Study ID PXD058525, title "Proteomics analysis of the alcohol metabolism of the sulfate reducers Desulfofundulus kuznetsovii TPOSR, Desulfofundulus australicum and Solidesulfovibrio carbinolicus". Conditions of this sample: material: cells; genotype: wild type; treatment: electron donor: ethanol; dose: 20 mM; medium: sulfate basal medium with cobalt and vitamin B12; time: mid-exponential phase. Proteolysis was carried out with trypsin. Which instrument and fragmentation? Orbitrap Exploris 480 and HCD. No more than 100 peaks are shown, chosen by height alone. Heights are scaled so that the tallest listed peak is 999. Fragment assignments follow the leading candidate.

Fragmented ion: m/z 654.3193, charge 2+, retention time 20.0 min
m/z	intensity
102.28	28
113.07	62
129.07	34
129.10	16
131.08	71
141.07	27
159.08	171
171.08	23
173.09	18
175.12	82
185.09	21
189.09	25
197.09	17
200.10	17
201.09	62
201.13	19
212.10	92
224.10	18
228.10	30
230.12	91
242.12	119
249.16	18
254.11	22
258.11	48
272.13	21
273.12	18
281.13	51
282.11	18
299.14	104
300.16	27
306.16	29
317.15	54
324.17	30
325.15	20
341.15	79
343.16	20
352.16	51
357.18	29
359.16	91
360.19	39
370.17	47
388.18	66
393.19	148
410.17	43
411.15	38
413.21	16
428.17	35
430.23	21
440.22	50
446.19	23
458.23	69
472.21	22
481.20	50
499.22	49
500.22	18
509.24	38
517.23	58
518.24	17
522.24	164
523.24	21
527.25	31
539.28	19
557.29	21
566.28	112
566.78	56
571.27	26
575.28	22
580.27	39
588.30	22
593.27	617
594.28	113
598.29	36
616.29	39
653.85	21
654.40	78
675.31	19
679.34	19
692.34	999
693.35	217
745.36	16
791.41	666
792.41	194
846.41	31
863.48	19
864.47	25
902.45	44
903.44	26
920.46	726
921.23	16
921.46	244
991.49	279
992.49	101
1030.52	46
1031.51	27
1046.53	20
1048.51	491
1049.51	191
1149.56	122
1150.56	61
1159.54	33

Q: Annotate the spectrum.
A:
175.12	y1 +R
306.16	y2 +M
393.19	y3 +S
522.24	y4 +E
593.27	y5 +A
692.34	y6 +V
791.41	y7 +V
920.46	y8 +E
991.49	y9 +A
1048.51	y10 +G
1149.56	y11 +T
159.08	b2 +AS
317.15	b4 +TG
388.18	b5 +A
517.23	b6 +E
616.29	b7 +V
902.45	y8-H2O
566.28	y11-H2O++
141.07	b2-H2O
242.12	b3-H2O
299.14	b4-H2O
370.17	b5-H2O
499.22	b6-H2O
598.29	b7-H2O
131.08	a2
129.07	GA internal
171.08	ST-H2O internal
173.09	AE-CO internal
189.09	ST internal
201.09	AE internal
212.10	TGA-H2O internal
230.12	TGA internal
258.11	GAE internal
300.16	AEV internal
357.18	GAEV internal
359.16	TGAE internal
500.22	b6-H2O isotope
523.24	y4 isotope
566.78	y11-H2O++ isotope
594.28	y5 isotope
693.35	y6 isotope
792.41	y7 isotope
921.46	y8 isotope
992.49	y9 isotope
1049.51	y10 isotope
1150.56	y11 isotope

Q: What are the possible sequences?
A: ASTGAEVVAESMR, probability 0.99